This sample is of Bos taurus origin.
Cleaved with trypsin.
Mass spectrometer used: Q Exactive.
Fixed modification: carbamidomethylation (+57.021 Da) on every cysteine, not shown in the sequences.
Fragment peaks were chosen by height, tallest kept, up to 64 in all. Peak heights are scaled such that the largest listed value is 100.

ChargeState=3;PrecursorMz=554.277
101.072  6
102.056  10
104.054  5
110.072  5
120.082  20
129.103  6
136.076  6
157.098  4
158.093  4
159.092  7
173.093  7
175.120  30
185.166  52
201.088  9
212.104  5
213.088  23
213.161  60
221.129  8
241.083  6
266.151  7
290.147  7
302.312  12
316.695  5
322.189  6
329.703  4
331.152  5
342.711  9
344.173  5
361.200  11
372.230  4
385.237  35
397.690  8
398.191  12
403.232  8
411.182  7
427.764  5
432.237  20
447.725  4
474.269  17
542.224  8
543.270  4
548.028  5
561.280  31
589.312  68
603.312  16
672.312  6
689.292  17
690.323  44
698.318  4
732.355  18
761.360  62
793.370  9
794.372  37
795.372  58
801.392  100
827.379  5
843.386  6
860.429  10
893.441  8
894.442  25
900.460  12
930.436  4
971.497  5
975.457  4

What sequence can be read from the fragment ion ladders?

For the precursor at m/z 554.277 in charge state 3+, the neutral mass is 1659.809 Da.

y fragments, read from the C-terminus, starting with one water and one proton (19.018):
y1 175.120: +156.102 = R
y2 361.200: +186.080 = W
y3 432.237: +71.037 = A
y4 561.280: +129.043 = E
y5 690.323: +129.043 = E
y6 761.360: +71.037 = A
y7 860.429: +99.069 = V
y8 975.457: +115.028 = D
The gap from the last y ion to the whole peptide (MH+) is 685.36, which corresponds to a gap, not read here

b fragments, read from the N-terminus, starting with one proton (1.007):
b ion 589.312: +588.305 = a gap, not read here
b ion 801.392: +212.080 = maybe D + P; order not shown
b ion 900.460: +99.068 = V
b ion 971.497: +71.037 = A

Between the cleavages of b 589.312 and y 975.457, by the precursor mass: 97.05 = P

These singly charged ions give only part of the sequence: <588.305>PDVAEEAWR.

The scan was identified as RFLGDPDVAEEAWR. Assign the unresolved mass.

RFLGD weighs 588.302, for the gap of 588.305.
Total: 1659.801 Da calculated, 1659.809 Da from the precursor.

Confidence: 99%
Annotation:
| m/z | ion |
|---|---|
| 102.056 | imm. E |
| 120.082 | imm. F |
| 158.093 | y1-NH3 |
| 159.092 | imm. W |
| 173.093 | int(AE-CO) |
| 175.120 | y1 |
| 201.088 | int(AE) |
| 213.088 | int(DP) |
| 344.173 | y2-NH3 |
| 361.200 | y2 |
| 432.237 | y3 |
| 543.270 | y4-H2O |
| 561.280 | y4 |
| 589.312 | b5 |
| 672.312 | y5-H2O |
| 690.323 | y5 |
| 761.360 | y6 |
| 801.392 | b7 |
| 860.429 | y7 |
| 900.460 | b8 |
| 971.497 | b9 |
| 975.457 | y8 |